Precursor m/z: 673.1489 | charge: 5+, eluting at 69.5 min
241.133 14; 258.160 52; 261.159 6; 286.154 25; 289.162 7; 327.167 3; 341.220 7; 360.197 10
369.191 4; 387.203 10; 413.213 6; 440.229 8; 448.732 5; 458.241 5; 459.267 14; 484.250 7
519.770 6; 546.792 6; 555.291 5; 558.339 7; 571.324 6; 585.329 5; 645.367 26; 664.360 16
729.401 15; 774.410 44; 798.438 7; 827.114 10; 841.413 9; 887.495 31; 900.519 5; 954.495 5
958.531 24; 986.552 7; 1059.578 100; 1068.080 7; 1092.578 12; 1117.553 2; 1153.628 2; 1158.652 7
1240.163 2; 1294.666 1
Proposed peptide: LAQQQANAAAAAAAAAATATSTAATTPAAAAQQNPPK
Confidence: 0.60
Next best: other, probability 0.40
Precursor neutral mass: 3360.708 Da
Ion assignments: 341.220 -> y3, 546.792 -> y11^2+, 1092.578 -> y11, 1294.666 -> y13

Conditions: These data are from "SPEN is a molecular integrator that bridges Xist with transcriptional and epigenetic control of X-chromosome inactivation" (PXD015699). The biological source of the sample is Mus musculus. Experimental condition: material: nuclear extract; extract: GFP-trap immunoprecipitate. Protein digestion was performed with trypsin. For these measurements the instrument was Q Exactive HF-X and fragmentation was done by HCD.